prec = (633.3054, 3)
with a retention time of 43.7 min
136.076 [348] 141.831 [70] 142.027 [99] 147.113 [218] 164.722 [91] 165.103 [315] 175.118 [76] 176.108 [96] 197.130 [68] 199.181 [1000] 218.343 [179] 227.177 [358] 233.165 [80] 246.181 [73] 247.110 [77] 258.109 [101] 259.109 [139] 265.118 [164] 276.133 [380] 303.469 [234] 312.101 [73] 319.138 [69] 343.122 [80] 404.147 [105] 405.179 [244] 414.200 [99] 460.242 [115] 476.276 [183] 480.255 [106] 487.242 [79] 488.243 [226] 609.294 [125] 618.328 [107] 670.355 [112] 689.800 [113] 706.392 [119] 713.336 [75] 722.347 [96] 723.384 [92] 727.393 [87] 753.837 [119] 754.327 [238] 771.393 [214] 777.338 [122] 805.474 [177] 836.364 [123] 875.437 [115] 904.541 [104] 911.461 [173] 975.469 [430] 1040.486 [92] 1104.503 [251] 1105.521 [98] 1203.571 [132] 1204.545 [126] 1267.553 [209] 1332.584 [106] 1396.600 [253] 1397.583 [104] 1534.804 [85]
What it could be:
  LIFQEYEGM(ox)TGHSLEK, 99%
PTMs: oxidation on M9 | Theoretical neutral mass: 1896.8928 Da | Matched intensity: 53% | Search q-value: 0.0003 | Protein: Annexin B11 (AnxB11, Q9VXG4) | Residues: 397-412 | Protein's organism: Drosophila melanogaster | Order not fixed by the main ion series: F3-Q4, G8-M9, G11-H12, S13-E15
Peak labels: {"147.113": "y1", "476.276": "y4", "670.355": "y6", "771.393": "y7", "975.469": "y9", "1104.503": "y10", "1267.553": "y11", "1396.600": "y12", "836.364": "y14++", "227.177": "b2", "911.461": "y9-CH4SO", "1203.571": "y11-CH4SO", "689.800": "y12-H2O++", "753.837": "y13-H2O++", "754.327": "y13-NH3++", "199.181": "a2", "258.109": "int. QE", "276.133": "int. FQ", "405.179": "int. FQE", "136.076": "imm Y"}

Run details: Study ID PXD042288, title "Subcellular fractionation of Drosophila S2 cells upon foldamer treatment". The origin of the sample is Drosophila melanogaster. Conditions of this sample: material: cultured cells; medium: Schneider's Drosophila medium; time: 48 h. The peptides result from digestion with trypsin. Spectra were acquired by HCD fragmentation; the instrument was Q Exactive HF.